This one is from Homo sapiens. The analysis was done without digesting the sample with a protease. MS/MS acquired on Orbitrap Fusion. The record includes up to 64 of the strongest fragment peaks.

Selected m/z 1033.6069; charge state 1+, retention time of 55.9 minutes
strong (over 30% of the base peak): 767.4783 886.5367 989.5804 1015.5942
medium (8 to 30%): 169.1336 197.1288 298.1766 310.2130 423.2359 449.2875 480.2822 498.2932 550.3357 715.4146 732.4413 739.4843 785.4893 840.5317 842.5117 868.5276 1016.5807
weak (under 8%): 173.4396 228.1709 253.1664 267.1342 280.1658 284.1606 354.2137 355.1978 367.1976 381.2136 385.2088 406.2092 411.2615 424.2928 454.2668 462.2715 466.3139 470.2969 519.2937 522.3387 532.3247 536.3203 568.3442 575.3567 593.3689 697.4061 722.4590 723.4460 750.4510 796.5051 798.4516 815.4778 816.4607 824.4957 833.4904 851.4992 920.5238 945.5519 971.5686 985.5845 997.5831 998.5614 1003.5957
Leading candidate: ISTPVIRTF (firm, 99%)
Mods: none | Chemical formula: C48H80N12O13 | Error: +2.8 ppm | Matched intensity: 43% | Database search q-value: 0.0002 | Species: Homo sapiens | Order taken from the database: P4-V5
Fragment annotation:
mz,ion
267.1342,y2 +TF
423.2359,y3 +R
536.3203,y4 +I
732.4413,y6 +PV
833.4904,y7 +T
920.5238,y8 +S
498.2932,b5
767.4783,b7 +IR
868.5276,b8 +T
519.2937,y4-NH3
715.4146,y6-NH3
815.4778,y7-H2O
816.4607,y7-NH3
381.2136,b4-H2O
480.2822,b5-H2O
593.3689,b6-H2O
750.4510,b7-NH3
851.4992,b8-NH3
470.2969,a5
739.4843,a7
840.5317,a8
1015.5942,parent-H2O
1016.5807,parent-NH3
280.1658,int TPV-H2O
298.1766,int TPV
310.2130,int PVI
385.2088,int STPV
411.2615,int TPVI
466.3139,int PVIR